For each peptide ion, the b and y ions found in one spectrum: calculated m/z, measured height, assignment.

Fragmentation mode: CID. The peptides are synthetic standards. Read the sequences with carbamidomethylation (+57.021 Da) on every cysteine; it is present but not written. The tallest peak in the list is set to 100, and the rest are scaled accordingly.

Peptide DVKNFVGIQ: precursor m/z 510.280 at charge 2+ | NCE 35
147.076	10	y(1)
215.103	11	b(2)
260.160	3	y(2)
317.182	30	y(3)
343.198	4	b(3)
352.192	1	b(6)^2
380.703	2	b(7)^2
403.232	4	y(7)^2
416.250	14	y(4)
437.245	17	b(8)^2
452.766	12	y(8)^2
457.241	9	b(4)
563.319	6	y(5)
604.309	16	b(5)
677.362	15	y(6)
703.377	61	b(6)
760.399	9	b(7)
805.457	32	y(7)
873.483	100	b(8)

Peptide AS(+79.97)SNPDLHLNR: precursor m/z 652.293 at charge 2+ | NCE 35
239.043	1	b(2)
289.162	9	y(2)
326.075	4	b(3)
384.212	1	y(6)^2
402.246	18	y(3)
432.738	10	y(7)^2
440.118	13	b(4)
489.759	32	y(8)^2
508.216	3	b(9)^2
533.275	100	y(9)^2
537.170	13	b(5)
539.305	42	y(4)
565.237	2	b(10)^2
616.775	7	y(10)^2
765.281	4	b(7)
864.469	69	y(7)
902.340	6	b(8)
978.512	9	y(8)
1015.424	6	b(9)
1129.467	8	b(10)

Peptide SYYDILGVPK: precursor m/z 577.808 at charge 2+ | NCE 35
244.166	64	y(2)
251.103	22	b(2)
343.234	15	y(3)
371.229	2	y(7)^2
400.255	35	y(4)
414.166	9	b(3)
452.761	15	y(8)^2
513.340	20	y(5)
529.193	6	b(4)
534.292	6	y(9)^2
626.424	9	y(6)
642.277	12	b(5)
741.451	27	y(7)
755.361	29	b(6)
812.383	16	b(7)
904.514	100	y(8)
911.451	95	b(8)
1008.504	2	b(9)

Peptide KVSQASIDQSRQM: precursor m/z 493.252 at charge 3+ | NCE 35
150.058	5	y(1)
228.171	4	b(2)
257.653	2	b(5)^2
261.129	8	y(4)^2
278.117	10	y(2)
301.169	10	b(6)^2
315.203	3	b(3)
325.158	16	y(5)^2
357.711	8	b(7)^2
382.671	36	y(6)^2
415.224	41	b(8)^2
434.218	28	y(3)
439.213	14	y(7)^2
443.261	16	b(4)
479.254	28	b(9)^2
514.298	27	b(5)
518.248	6	y(9)^2
521.250	53	y(4)
522.770	26	b(10)^2
582.277	2	y(10)^2
601.330	100	b(6)
625.793	3	y(11)^2
649.309	27	y(5)
664.849	77	b(12)^2
675.328	2	y(12)^2
714.414	35	b(7)
764.336	29	y(6)
829.441	12	b(8)
877.420	3	y(7)

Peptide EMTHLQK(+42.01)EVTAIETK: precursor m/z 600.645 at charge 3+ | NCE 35
189.105	2	y(3)^2
248.160	5	y(2)
261.090	1	b(2)
281.166	1	y(5)^2
331.690	4	y(6)^2
362.138	1	b(3)
370.673	3	b(6)^2
377.203	6	y(3)
381.224	5	y(7)^2
455.726	10	b(7)^2
490.287	32	y(4)
499.197	5	b(4)
520.247	30	b(8)^2
530.798	15	y(9)^2
561.324	48	y(5)
569.782	45	b(9)^2
594.827	3	y(10)^2
612.281	4	b(5)
620.306	17	b(10)^2
655.824	11	b(11)^2
662.372	100	y(6)
712.366	7	b(12)^2
740.340	7	b(6)
761.440	29	y(7)
770.422	8	y(13)^2
776.887	8	b(13)^2
827.411	4	b(14)^2
890.483	14	y(8)
1039.488	3	b(8)
1060.589	1	y(9)

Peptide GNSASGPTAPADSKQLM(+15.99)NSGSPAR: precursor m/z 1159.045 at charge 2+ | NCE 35
487.262	4	y(5)
574.294	4	y(6)
672.295	4	b(8)
688.337	8	y(7)
743.332	17	b(9)
787.883	8	y(15)^2
835.373	8	y(8)
922.452	21	y(18)^2
948.457	8	y(9)
950.963	25	y(19)^2
994.479	21	y(20)^2
1026.449	33	b(12)
1029.997	12	y(21)^2
1073.513	17	y(22)^2
1076.515	17	y(10)
1204.610	4	y(11)
1291.642	100	y(12)
1369.634	4	b(15)
1406.669	8	y(13)
1482.718	8	b(16)
1574.759	92	y(15)
1645.796	12	y(16)

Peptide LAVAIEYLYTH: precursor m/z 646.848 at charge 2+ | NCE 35
185.128	2	b(2)
257.124	7	y(2)
284.197	15	b(3)
355.234	24	b(4)
413.193	2	y(6)^2
420.188	86	y(3)
468.318	28	b(5)
469.735	9	y(7)^2
533.272	25	y(4)
554.787	35	y(9)^2
590.306	10	y(10)^2
597.361	28	b(6)
696.335	60	y(5)
760.424	23	b(7)
825.378	100	y(6)
873.508	78	b(8)
938.462	60	y(7)
1009.499	48	y(8)
1036.571	9	b(9)
1108.567	24	y(9)
1137.619	3	b(10)
1179.604	3	y(10)

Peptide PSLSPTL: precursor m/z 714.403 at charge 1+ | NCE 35
233.150	6	y(2)
298.176	8	b(3)
330.202	100	y(3)
385.208	76	b(4)
417.234	41	y(4)
482.261	16	b(5)
530.318	9	y(5)
583.309	26	b(6)
617.350	3	y(6)

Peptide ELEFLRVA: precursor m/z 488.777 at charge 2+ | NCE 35
189.123	11	y(2)
243.134	7	b(2)
303.192	2	y(5)^2
345.224	100	y(3)
367.713	6	y(6)^2
372.177	7	b(3)
394.719	2	b(6)^2
444.253	13	b(7)^2
458.309	57	y(4)
519.245	3	b(4)
605.377	40	y(5)
632.329	4	b(5)
734.420	22	y(6)
788.430	6	b(6)